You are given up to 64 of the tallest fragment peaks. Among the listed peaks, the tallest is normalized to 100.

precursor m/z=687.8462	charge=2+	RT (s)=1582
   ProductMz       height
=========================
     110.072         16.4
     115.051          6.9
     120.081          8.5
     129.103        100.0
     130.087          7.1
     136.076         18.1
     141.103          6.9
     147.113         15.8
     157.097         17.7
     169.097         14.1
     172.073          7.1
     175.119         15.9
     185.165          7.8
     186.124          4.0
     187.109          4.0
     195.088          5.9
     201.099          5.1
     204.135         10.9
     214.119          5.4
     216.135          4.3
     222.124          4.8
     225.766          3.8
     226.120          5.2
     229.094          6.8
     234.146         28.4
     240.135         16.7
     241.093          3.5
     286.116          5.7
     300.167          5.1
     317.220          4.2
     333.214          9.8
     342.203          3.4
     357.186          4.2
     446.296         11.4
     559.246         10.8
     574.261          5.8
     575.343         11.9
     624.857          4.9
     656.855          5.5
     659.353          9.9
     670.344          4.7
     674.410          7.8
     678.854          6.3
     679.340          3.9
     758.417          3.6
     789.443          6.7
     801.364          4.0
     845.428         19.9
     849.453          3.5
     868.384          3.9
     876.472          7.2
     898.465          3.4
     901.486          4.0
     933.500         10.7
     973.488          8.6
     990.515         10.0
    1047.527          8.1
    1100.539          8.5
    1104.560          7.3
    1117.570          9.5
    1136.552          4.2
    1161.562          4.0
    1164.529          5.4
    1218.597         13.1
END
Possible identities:
  GVGGGGGGSDVELVSK (confident)
Elemental formula: C56H95N17O23
Calculated mass: 1373.6787 Da
Explained intensity: 56%
Bond coverage: 14 of 15
Measured neutral mass: 1373.678 Da
Termini: one end was not made by the enzyme
Annotated peaks: {"internal-GG": 115.051, "a2": 129.103, "y1-NH3": 130.087, "y1": 147.113, "b2": 157.097, "internal-VS-H2O": 169.097, "internal-GGG": 172.073, "a3": 186.124, "internal-VS": 187.109, "b3": 214.119, "y2-H2O": 216.135, "internal-GGGG": 229.094, "y2": 234.146, "y3": 333.214, "internal-VEL": 342.203, "y4": 446.296, "y5": 575.343, "y6": 674.410, "precursor-NH3++": 679.340, "y7": 789.443, "y8": 876.472, "y9": 933.500, "y10-NH3": 973.488, "y10": 990.515, "y11": 1047.527, "y12": 1104.560, "y13": 1161.562, "y14": 1218.597}

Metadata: Organism: Triticum aestivum. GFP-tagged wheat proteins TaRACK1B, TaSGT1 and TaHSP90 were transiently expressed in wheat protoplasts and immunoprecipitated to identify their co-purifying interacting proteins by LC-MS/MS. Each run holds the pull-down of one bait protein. The sample: material: protoplasts; genotype: transient expression of TaSGT1-GFP; treatment: bait TaSGT1-GFP; time: 16 h after transfection; extract: immunoprecipitation eluate. Cleaved with trypsin. The peptide ions were fragmented by HCD.